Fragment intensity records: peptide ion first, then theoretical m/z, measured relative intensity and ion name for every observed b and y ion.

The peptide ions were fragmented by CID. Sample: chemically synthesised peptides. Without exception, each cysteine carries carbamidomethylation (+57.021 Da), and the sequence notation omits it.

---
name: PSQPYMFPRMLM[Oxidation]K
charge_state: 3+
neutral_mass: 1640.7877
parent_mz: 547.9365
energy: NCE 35
peaks:
  1348.654: 1  # b11
  1329.652: 1  # y10
  1232.599: 1  # y9
  1104.530: 1  # b9
  1069.536: 1  # y8
  948.428: 2  # b8
  938.495: 2  # y7
  851.376: 3  # b7
  791.427: 1  # y6
  772.875: 38  # y12^2+
  748.348: 13  # b12^2+
  729.359: 29  # y11^2+
  704.307: 6  # b6
  694.374: 1  # y5
  674.831: 4  # b11^2+
  665.329: 100  # y10^2+
  618.289: 3  # b10^2+
  616.803: 2  # y9^2+
  573.267: 2  # b5
  552.768: 1  # b9^2+
  538.273: 56  # y4
  535.271: 9  # y8^2+
  469.751: 5  # y7^2+
  410.203: 5  # b4
  407.232: 2  # y3
  396.217: 1  # y6^2+
  313.151: 6  # b3
  294.148: 2  # y2
  269.640: 1  # y4^2+
  204.120: 1  # y3^2+
  185.092: 4  # b2

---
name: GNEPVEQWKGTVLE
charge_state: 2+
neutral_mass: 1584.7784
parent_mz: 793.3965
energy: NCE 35
peaks:
  1438.733: 2  # b13
  1414.721: 1  # y12
  1325.648: 51  # b12
  1285.679: 34  # y11
  1226.580: 13  # b11
  1188.626: 4  # y10
  1125.532: 3  # b10
  1089.557: 25  # y9
  1068.511: 12  # b9
  960.515: 19  # y8
  940.416: 16  # b8
  832.456: 35  # y7
  764.886: 1  # y13^2+
  754.337: 19  # b7
  719.870: 73  # b13^2+
  707.864: 14  # y12^2+
  663.328: 27  # b12^2+
  646.377: 34  # y6
  643.343: 100  # y11^2+
  626.278: 13  # b6
  613.794: 2  # b11^2+
  594.817: 1  # y10^2+
  563.270: 1  # b10^2+
  545.282: 1  # y9^2+
  534.759: 1  # b9^2+
  518.282: 4  # y5
  497.235: 8  # b5
  461.261: 1  # y4
  398.167: 1  # b4
  360.213: 3  # y3
  301.114: 5  # b3
  261.145: 19  # y2

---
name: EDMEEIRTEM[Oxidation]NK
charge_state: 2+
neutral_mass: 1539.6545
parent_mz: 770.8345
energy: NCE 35
peaks:
  1411.619: 1  # y11
  1394.556: 5  # b11
  1296.592: 1  # y10
  1280.513: 5  # b10
  1165.552: 3  # y9
  1133.478: 15  # b9
  1036.509: 9  # y8
  1004.435: 3  # b8
  907.467: 14  # y7
  903.388: 10  # b7
  794.383: 14  # y6
  747.287: 3  # b6
  706.313: 25  # y11^2+
  697.782: 4  # b11^2+
  648.800: 100  # y10^2+
  640.760: 2  # b10^2+
  638.281: 7  # y5
  634.202: 4  # b5
  583.280: 4  # y9^2+
  567.243: 2  # b9^2+
  537.234: 1  # y4
  518.758: 4  # y8^2+
  505.160: 2  # b4
  454.237: 2  # y7^2+
  452.197: 1  # b7^2+
  408.191: 7  # y3
  397.695: 1  # y6^2+
  376.117: 1  # b3
  261.156: 4  # y2
  245.077: 1  # b2

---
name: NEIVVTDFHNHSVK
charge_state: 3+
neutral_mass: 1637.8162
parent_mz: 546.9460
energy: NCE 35
peaks:
  1183.585: 1  # y10
  1084.517: 1  # y9
  983.469: 1  # y8
  918.457: 1  # b8
  868.442: 1  # y7
  771.388: 1  # b7
  762.894: 3  # y13^2+
  746.863: 1  # b13^2+
  721.374: 1  # y6
  698.373: 100  # y12^2+
  656.361: 1  # b6
  653.812: 1  # b11^2+
  641.831: 43  # y11^2+
  592.296: 14  # y10^2+
  585.283: 1  # b10^2+
  584.315: 1  # y5
  555.314: 1  # b5
  528.261: 3  # b9^2+
  492.238: 1  # y8^2+
  470.272: 1  # y4
  456.245: 5  # b4
  434.725: 6  # y7^2+
  361.191: 1  # y6^2+
  357.177: 14  # b3
  333.213: 1  # y3
  292.661: 1  # y5^2+
  246.181: 1  # y2
  244.093: 11  # b2
  167.110: 1  # y3^2+

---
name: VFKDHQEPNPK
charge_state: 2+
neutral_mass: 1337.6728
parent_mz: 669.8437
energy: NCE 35
peaks:
  1239.612: 1  # y10
  1192.575: 1  # b10
  1095.522: 67  # b9
  1092.543: 21  # y9
  981.479: 4  # b8
  964.448: 72  # y8
  884.426: 99  # b7
  849.421: 81  # y7
  755.383: 28  # b6
  712.362: 33  # y6
  627.325: 26  # b5
  620.309: 62  # y10^2+
  596.791: 10  # b10^2+
  584.304: 22  # y5
  548.265: 7  # b9^2+
  546.775: 91  # y9^2+
  491.243: 9  # b8^2+
  490.266: 39  # b4
  482.728: 10  # y8^2+
  455.261: 100  # y4
  442.717: 1  # b7^2+
  425.214: 9  # y7^2+
  378.195: 1  # b6^2+
  375.239: 3  # b3
  358.208: 1  # y3
  247.144: 6  # b2
  244.166: 35  # y2

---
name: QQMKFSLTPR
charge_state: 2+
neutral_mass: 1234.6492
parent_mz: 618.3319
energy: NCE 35
peaks:
  1107.598: 5  # y9
  1061.545: 4  # b9
  979.539: 24  # y8
  964.492: 5  # b8
  863.444: 9  # b7
  848.499: 25  # y7
  750.360: 4  # b6
  720.404: 94  # y6
  663.328: 6  # b5
  573.336: 100  # y5
  554.303: 28  # y9^2+
  531.276: 7  # b9^2+
  516.260: 4  # b4
  490.273: 10  # y8^2+
  486.303: 14  # y4
  432.226: 2  # b7^2+
  424.753: 12  # y7^2+
  388.165: 9  # b3
  375.684: 2  # b6^2+
  373.219: 44  # y3
  332.168: 1  # b5^2+
  272.172: 37  # y2
  257.124: 5  # b2
  175.119: 3  # y1